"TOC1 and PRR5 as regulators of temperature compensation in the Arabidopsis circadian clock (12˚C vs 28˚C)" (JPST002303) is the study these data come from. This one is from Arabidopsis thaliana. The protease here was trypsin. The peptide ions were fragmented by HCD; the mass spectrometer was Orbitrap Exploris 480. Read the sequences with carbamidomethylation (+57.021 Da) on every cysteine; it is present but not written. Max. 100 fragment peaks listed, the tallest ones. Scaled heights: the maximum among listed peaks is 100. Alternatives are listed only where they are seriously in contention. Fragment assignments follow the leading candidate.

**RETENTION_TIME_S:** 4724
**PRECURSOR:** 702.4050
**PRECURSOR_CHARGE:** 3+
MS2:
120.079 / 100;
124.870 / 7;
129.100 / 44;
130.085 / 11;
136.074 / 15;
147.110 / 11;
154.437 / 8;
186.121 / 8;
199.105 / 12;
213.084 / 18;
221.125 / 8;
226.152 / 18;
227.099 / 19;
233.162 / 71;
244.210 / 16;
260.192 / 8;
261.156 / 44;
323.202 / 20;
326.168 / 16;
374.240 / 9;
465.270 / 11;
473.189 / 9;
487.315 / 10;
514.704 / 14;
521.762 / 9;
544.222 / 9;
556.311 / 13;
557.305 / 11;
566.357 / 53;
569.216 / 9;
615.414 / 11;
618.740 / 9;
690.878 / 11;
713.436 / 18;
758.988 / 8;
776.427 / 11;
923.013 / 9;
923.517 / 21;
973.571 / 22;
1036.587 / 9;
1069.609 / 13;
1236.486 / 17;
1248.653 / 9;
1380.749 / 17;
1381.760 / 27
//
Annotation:
147.110: y1
260.192: y2
487.315: y4
615.414: y5
1069.609: y9
1380.749: y12
690.878: y12 2+
923.013: y16 2+
261.156: b2
374.240: b3
1248.653: b11
129.100: y1-H2O
130.085: y1-NH3
233.162: a2
213.084: int PD
326.168: int PDI
120.079: imm. F
1381.760: y12 M+1
Assignment: LFLLTHPDVPDIEKVQLK
ID confidence: high
Chemical formula: C99H161N23O27
Error: -0.0 ppm
Matched intensity: 53%
Bonds covered: 9 of 17
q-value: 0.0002
From protein: 26S proteasome non-ATPase regulatory subunit 6 homolog (RPN7, Q93Y35)
Protein positions: 19-36
Taxon: Arabidopsis thaliana
Neutral mass: 2104.193 Da
Order not fixed by the main ion series: L1-F2, L4-H6, P7-V9, P10-D11, I12-E13, V15-Q16